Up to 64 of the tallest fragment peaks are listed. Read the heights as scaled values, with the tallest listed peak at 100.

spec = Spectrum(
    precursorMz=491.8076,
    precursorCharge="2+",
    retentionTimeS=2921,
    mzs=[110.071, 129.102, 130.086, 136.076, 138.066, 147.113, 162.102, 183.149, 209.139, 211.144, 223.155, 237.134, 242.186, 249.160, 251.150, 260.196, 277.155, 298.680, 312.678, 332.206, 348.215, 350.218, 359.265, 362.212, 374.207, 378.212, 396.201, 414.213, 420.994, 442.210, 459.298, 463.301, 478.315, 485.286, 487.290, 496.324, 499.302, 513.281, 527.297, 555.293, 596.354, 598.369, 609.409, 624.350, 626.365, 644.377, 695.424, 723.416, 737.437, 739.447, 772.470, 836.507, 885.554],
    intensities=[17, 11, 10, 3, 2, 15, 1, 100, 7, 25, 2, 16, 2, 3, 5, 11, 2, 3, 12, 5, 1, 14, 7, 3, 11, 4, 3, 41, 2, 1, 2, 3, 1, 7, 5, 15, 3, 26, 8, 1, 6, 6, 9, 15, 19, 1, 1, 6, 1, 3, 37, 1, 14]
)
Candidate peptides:
#1 PIYLHVLK (prob. 99%)
Formula: C49H79N11O10
Theoretical neutral mass: 981.6011 Da
Mass error: -0.5 ppm
Cleavages seen: 7 of 7
Termini: one end was not made by the enzyme
Peak annotations: 147.113 y1 +K, 260.196 y2 +L, 359.265 y3 +V, 496.324 y4 +H, 609.409 y5 +L, 772.470 y6 +Y, 885.554 y7 +I, 211.144 b2 +PI, 374.207 b3 +Y, 487.290 b4 +L, 624.350 b5 +H, 312.678 b5(2+), 723.416 b6 +V, 362.212 b6(2+), 836.507 b7 +L, 129.102 y1-H2O, 130.086 y1-NH3, 242.186 y2-H2O, 478.315 y4-H2O, 183.149 a2, 459.298 a4, 596.354 a5, 695.424 a6, 209.139 HV-CO internal, 223.155 LH-CO internal, 237.134 HV internal, 249.160 IY-CO internal, 251.150 LH internal, 277.155 IY internal, 350.218 LHV internal, 414.213 YLH internal, 463.301 LHVL internal, 513.281 YLHV internal, 527.297 IYLH internal, 110.071 immonium H, 136.076 immonium Y

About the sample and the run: The protein sample was treated with trypsin for digestion. Mass spectrometer: Q Exactive. Fragmentation method: HCD.